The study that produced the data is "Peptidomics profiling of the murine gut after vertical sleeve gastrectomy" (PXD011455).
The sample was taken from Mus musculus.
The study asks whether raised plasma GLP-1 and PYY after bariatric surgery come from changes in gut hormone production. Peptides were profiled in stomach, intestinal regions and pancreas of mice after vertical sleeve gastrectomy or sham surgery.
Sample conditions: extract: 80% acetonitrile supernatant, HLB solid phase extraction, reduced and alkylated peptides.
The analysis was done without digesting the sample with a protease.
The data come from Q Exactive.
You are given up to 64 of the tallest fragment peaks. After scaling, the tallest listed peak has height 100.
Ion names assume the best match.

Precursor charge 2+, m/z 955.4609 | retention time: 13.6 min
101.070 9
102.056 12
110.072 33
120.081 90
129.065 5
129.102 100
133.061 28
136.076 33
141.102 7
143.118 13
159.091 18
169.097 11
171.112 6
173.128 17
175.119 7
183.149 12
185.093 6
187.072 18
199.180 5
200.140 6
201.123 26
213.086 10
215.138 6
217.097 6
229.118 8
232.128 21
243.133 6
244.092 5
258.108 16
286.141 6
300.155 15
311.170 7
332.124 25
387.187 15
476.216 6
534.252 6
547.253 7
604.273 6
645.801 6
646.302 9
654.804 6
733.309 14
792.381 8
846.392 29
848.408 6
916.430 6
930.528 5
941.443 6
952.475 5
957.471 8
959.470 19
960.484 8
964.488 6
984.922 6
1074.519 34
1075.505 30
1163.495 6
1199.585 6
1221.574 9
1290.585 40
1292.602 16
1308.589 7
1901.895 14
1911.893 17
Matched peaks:
y1 +N 133.061
y2 +V 232.128
b2 +AP 169.097
b5 +SYG 476.216
b6 +A 547.253
b7 +G 604.273
b8 +E 733.309
b9 +L 846.392
b10 +L 959.470
b11 +D 1074.519
b12 +F 1221.574
b13 +S 1308.589
y3-NH3 286.141
b13-H2O 1290.585
a2 141.102
int AGE 258.108
int GEL 300.155
int SLAD 387.187
imm(E) 102.056
imm(F) 120.081
imm(Y) 136.076
Matches:
1. APSYGAGELLDFSLADAVN | 99%
Modified residues: none | Backbone bonds with an ion: 12 of 18 | Species: Mus musculus | Residues the ladder does not order: A1-P2, S3-G5, L14-A17